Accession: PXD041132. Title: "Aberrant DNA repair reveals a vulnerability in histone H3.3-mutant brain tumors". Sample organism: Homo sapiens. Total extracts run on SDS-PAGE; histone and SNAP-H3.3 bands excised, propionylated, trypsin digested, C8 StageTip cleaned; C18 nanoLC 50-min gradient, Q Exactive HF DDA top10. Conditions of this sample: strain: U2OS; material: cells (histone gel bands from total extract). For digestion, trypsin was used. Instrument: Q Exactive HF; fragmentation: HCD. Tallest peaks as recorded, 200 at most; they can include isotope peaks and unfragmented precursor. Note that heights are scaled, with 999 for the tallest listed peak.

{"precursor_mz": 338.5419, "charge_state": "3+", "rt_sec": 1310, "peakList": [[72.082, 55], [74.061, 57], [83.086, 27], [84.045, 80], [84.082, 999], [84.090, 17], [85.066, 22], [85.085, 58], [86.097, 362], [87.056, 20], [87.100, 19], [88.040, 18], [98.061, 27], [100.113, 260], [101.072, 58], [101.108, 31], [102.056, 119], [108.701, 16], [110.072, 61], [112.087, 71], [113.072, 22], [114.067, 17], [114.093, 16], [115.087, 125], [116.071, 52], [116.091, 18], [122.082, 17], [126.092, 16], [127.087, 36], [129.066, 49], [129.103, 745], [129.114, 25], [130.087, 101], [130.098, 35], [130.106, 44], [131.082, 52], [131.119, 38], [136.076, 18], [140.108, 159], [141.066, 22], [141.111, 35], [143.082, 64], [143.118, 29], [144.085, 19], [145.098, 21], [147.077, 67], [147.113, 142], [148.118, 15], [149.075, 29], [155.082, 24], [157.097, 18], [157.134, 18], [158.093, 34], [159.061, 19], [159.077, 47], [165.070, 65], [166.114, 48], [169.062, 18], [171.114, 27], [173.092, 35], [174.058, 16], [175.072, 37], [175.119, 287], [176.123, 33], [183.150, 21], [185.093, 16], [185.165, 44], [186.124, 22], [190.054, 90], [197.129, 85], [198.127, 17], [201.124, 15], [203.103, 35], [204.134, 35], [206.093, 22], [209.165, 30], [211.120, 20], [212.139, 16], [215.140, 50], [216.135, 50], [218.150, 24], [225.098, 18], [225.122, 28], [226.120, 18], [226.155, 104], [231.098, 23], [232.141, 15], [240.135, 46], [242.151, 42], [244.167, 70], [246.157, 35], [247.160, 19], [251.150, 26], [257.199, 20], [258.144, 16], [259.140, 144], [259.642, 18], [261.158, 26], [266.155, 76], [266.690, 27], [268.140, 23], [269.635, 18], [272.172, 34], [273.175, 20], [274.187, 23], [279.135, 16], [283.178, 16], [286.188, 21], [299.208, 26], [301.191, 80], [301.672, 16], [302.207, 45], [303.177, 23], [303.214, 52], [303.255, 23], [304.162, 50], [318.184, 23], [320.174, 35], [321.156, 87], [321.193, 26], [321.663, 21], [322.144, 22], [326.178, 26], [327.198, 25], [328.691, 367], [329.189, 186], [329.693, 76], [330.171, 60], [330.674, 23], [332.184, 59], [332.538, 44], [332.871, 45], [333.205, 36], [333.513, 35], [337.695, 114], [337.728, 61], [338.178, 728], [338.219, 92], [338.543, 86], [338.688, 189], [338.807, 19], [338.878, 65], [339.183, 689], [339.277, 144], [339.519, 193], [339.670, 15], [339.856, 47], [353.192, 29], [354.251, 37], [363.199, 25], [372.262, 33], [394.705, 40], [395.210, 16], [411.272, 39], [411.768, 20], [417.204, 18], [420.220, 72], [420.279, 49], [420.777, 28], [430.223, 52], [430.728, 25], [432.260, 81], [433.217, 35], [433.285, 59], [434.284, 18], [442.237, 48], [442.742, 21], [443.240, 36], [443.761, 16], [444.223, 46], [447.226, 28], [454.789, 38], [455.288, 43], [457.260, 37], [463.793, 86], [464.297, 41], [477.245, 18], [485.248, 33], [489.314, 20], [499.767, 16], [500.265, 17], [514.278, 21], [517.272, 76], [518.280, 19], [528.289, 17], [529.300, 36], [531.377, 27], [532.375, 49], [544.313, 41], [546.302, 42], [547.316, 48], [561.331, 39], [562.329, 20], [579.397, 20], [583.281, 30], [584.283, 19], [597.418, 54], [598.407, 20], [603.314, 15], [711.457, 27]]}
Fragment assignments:
- 74.061: y1++
- 84.082: imm. K-NH3
- 85.085: imm. K-NH3 13C
- 87.056: imm. N
- 101.108: imm. K
- 129.103: y1-H2O
- 130.087: y1-NH3
- 143.082: b3-H2O++
- 147.077: a2
- 147.113: y1
- 148.118: y1 13C
- 175.072: b2
- 226.155: y2-H2O
- 244.167: y2
- 299.208: y5++
- 332.538: prec-H2O+++
- 332.871: prec-NH3+++
- 333.205: prec-NH3+++ 13C
- 338.543: prec+++
- 338.878: prec+++ 13C
- 354.251: y3-H2O
- 372.262: y3
- 411.768: y7-NH3++
- 420.279: y7++
- 420.777: y7++ 13C
- 454.789: y8-H2O++
- 455.288: y8-NH3++
- 463.793: y8++
- 464.297: y8++ 13C
- 597.418: y5
- 711.457: y6
Peptide: SSKNPKKPK
Estimated probability: 90%
Mods: none; Error: +0.9 ppm; Backbone bonds with an ion: 7 of 8; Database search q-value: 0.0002; Source protein: Histone H1.1 (H1-1, Q02539); Position in protein: 165-173; Species: Homo sapiens; Neutral mass: 1012.604 Da